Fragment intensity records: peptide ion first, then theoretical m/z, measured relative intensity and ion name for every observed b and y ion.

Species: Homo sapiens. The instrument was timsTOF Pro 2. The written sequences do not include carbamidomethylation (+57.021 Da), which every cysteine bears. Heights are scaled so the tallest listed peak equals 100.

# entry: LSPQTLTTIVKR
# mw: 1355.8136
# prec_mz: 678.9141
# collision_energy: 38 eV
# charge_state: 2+
1) 830.546=100.0 (y(7))
2) 931.594=89.8 (y(8))
3) 616.414=75.8 (y(5))
4) 842.462=71.9 (b(8))
5) 1059.652=71.1 (y(9))
6) 1156.705=68.8 (y(10))
7) 515.366=61.7 (y(4))
8) 426.235=57.8 (b(4))
9) 717.462=50.0 (y(6))
10) 298.176=43.8 (b(3))
11) 1182.709=42.2 (b(11))
12) 741.414=39.8 (b(7))
13) 402.282=39.1 (y(3))
14) 527.282=19.5 (b(5))

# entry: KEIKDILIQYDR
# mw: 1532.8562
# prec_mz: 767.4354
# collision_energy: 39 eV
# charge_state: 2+
1) 371.229=100.0 (b(3))
2) 694.352=95.8 (y(5))
3) 581.268=84.7 (y(4))
4) 807.436=57.6 (y(6))
5) 727.435=54.9 (b(6))
6) 453.209=52.1 (y(3))
7) 499.324=51.4 (b(4))
8) 1035.547=51.4 (y(8))
9) 1163.642=47.9 (y(9))
10) 920.520=41.0 (y(7))
11) 840.519=40.3 (b(7))
12) 614.351=38.9 (b(5))
13) 953.603=25.7 (b(8))
14) 1276.726=24.3 (y(10))
15) 1081.662=23.6 (b(9))
16) 1405.769=21.5 (y(11))

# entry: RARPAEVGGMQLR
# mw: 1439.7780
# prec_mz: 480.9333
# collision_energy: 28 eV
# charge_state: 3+
1) 447.749=100.0 (b(9) 2+)
2) 513.269=94.4 (b(10) 2+)
3) 341.193=91.3 (b(6) 2+)
4) 577.298=84.1 (b(11) 2+)
5) 642.846=83.3 (y(12) 2+)
6) 529.277=72.2 (y(10) 2+)
7) 416.262=71.4 (y(3))
8) 960.493=66.7 (y(9))
9) 633.840=64.3 (b(12) 2+)
10) 661.345=60.3 (y(6))
11) 889.456=59.5 (y(8))
12) 552.336=57.1 (b(5))
13) 547.302=54.0 (y(4))
14) 288.203=53.2 (y(2))
15) 604.324=49.2 (y(5))
16) 760.413=45.2 (y(7))
17) 837.469=32.5 (b(8))
18) 1057.546=32.5 (y(10))

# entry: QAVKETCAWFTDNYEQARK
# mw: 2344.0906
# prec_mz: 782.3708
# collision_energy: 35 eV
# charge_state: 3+
1) 1023.971=100.0 (y(16) 2+)
2) 454.733=57.8 (y(7) 2+)
3) 1221.572=53.2 (b(10))
4) 1074.504=37.7 (b(9))
5) 794.416=37.0 (y(6))
6) 1023.485=35.1 (y(8))
7) 1109.023=35.1 (y(18) 2+)
8) 888.424=30.5 (b(8))
9) 895.402=26.0 (y(14) 2+)
10) 1124.533=6.5 (y(9))

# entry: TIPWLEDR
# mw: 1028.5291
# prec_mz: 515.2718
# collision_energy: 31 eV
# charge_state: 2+
1) 815.405=100.0 (y(6))
2) 532.273=72.3 (y(4))
3) 718.352=63.2 (y(5))
4) 419.188=23.0 (y(3))
5) 290.146=7.3 (y(2))
6) 498.271=6.5 (b(4))
7) 215.139=5.3 (b(2))

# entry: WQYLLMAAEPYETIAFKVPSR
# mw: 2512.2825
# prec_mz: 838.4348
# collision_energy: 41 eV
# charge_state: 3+
1) 704.385=100.0 (y(12) 2+)
2) 768.906=57.1 (y(13) 2+)
3) 1018.548=55.0 (y(18) 2+)
4) 478.208=51.5 (b(3))
5) 804.425=46.5 (y(14) 2+)
6) 804.473=46.0 (y(7))
7) 586.367=45.5 (y(5))
8) 839.944=45.5 (y(15) 2+)
9) 359.204=43.4 (y(3))
10) 835.417=42.9 (b(6))
11) 917.557=39.4 (y(8))
12) 1100.080=36.9 (y(19) 2+)
13) 1310.710=33.8 (y(11))
14) 962.006=32.3 (y(17) 2+)
15) 977.491=31.3 (b(8))
16) 1407.763=30.3 (y(12))
17) 906.454=26.3 (b(7))
18) 315.145=24.7 (b(2))
19) 591.293=24.2 (b(4))
20) 458.272=23.7 (y(4))
21) 704.377=21.7 (b(5))
22) 733.436=21.2 (y(6))
23) 905.464=12.1 (y(16) 2+)
24) 1018.604=10.6 (y(9))
25) 1147.647=5.1 (y(10))

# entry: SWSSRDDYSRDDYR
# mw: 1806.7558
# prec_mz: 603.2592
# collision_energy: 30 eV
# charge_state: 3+
1) 735.798=100.0 (b(12) 2+)
2) 487.720=74.9 (y(7) 2+)
3) 620.771=58.6 (b(10) 2+)
4) 719.311=52.1 (b(6))
5) 834.338=47.0 (b(7))
6) 545.233=44.7 (y(8) 2+)
7) 453.209=43.3 (y(3))
8) 724.313=42.8 (y(11) 2+)
9) 767.829=39.5 (y(12) 2+)
10) 338.182=37.2 (y(2))
11) 678.284=35.4 (b(11) 2+)
12) 274.119=30.7 (b(2))
13) 817.329=23.7 (b(13) 2+)
14) 604.284=11.2 (b(5))